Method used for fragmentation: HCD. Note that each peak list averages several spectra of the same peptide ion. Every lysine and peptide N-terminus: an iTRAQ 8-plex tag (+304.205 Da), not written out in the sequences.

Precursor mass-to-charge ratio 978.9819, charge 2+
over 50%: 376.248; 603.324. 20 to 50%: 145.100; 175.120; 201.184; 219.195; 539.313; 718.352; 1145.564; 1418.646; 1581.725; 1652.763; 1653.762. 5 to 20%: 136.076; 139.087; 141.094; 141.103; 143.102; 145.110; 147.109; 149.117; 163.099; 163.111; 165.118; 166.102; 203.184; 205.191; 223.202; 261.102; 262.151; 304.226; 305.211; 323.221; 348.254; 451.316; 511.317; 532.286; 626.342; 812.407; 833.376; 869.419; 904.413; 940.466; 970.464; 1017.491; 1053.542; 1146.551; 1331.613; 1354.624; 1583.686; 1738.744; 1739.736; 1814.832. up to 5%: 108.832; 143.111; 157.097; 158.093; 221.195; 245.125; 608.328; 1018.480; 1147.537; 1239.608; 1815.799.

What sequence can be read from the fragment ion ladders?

The precursor at m/z 978.9819, charge 2+, has a neutral mass of 1955.949 Da.

Start at 19.018 (water plus a proton) and follow the y series from the C-terminus:
y1 175.120: +156.102 = R
y2 262.151: +87.031 = S
y(n) 532.286: +270.135 = a gap that may be N + R (this step gives no order)
y(n) 603.324: +71.038 = A
y(n) 718.352: +115.028 = D
y(n) 833.376: +115.024 = D
y(n) 904.413: +71.037 = A
y(n) 1017.491: +113.078 = L/I
y(n) 1145.564: +128.073 = a gap that may be Q, or A + G (this step gives no order)
y(n) 1331.613: +186.049 = a gap that may be A + D, or E + G (this step gives no order)
y(n) 1418.646: +87.033 = S
y(n) 1581.725: +163.079 = Y
Subtracting the last y ion from MH+: 375.23 = A with the terminal +304.21

b series, N-terminal residue first, counted from a proton (1.007):
b1 376.248: +375.241 = A with the terminal +304.21
b2 539.313: +163.065 = Y
b3 626.342: +87.029 = S
b(n) 812.407: +186.065 = a gap that may be W, or A + D, or E + G (this step gives no order)
b(n) 869.419: +57.012 = G
b(n) 940.466: +71.047 = A
b(n) 1053.542: +113.076 = L/I
b(n) 1239.608: +186.066 = a gap that may be W, or A + D, or E + G (this step gives no order)
b(n) 1354.624: +115.016 = D

These steps get as far as AYS<gap 186.065>GALADDA<gap 270.135>SR, leaving the gaps open. Mass does not tell L from I, so L stands for either.

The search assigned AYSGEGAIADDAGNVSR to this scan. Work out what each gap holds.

- GE: calculated 186.064, observed 186.065
- GNV: calculated 270.133, observed 270.135
Peptide mass: 1955.949 Da (calculated).

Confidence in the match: very high, 99%
Fragment ions:
m/z 175.120: y1
m/z 262.151: y2
m/z 532.286: y5
m/z 603.324: y6
m/z 718.352: y7
m/z 833.376: y8
m/z 904.413: y9
m/z 1017.491: y10
m/z 1145.564: y12
m/z 1331.613: y14
m/z 1418.646: y15
m/z 1581.725: y16
m/z 376.248: b1
m/z 539.313: b2
m/z 626.342: b3
m/z 812.407: b5
m/z 869.419: b6
m/z 940.466: b7
m/z 1053.542: b8
m/z 1239.608: b10
m/z 1354.624: b11
m/z 158.093: y1-NH3
m/z 245.125: y2-NH3
m/z 608.328: b3-H2O
m/z 348.254: a1
m/z 511.317: a2
m/z 970.464: p-NH3^2
m/z 136.076: Imm-Y
m/z 305.211: intact tag
m/z 1018.480: y10 13C
m/z 1146.551: y12 13C
m/z 1147.537: y12 13C2